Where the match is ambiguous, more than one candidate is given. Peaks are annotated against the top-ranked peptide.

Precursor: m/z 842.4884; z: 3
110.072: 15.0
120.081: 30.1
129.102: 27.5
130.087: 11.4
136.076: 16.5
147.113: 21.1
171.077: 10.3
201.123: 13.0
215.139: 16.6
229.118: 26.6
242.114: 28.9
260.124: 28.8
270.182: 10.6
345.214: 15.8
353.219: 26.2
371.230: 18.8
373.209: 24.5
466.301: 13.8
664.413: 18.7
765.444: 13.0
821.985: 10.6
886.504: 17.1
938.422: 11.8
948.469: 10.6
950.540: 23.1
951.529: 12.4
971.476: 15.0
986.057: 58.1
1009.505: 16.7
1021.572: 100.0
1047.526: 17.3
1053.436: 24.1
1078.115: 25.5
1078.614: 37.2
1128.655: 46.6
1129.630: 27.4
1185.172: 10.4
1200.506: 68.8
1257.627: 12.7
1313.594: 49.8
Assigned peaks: a2 at 129.102, y1-NH3 at 130.087, y1 at 147.113, int(LS) at 201.123, int(IT) at 215.139, b3 at 270.182, b4-H2O at 353.219, b4 at 371.230, b5-H2O at 466.301, y12²⁺ at 664.413, y14²⁺ at 765.444, y15²⁺ at 821.985, y16²⁺ at 886.504, y17²⁺ at 950.540, y18²⁺ at 986.057, y19²⁺ at 1021.572, y20²⁺ at 1078.115, y20²⁺+i at 1078.614, y21²⁺ at 1128.655, y22²⁺ at 1185.172
Best hit: GVITIAAQELSDNRVITLSLAGRK (90%)
Mods: none
Chemical formula: C109H193N33O35
Calculated monoisotopic mass: 2524.4337 Da
Share of listed intensity explained: 53%
Protein match: Copine-2 (Cpne2, P59108)
Observed mass: 2524.443 Da
Order taken from the database: G1-V2, S11-D12, N13-R23

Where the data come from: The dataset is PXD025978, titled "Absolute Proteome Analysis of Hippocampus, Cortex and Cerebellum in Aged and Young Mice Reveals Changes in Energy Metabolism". The origin of the sample is Mus musculus. Experimental condition: strain: C57BL/10J; extract: SDS lysate, MED FASP LysC and trypsin digest. Proteins were proteolysed with trypsin. Acquisition: HCD on Q Exactive HF.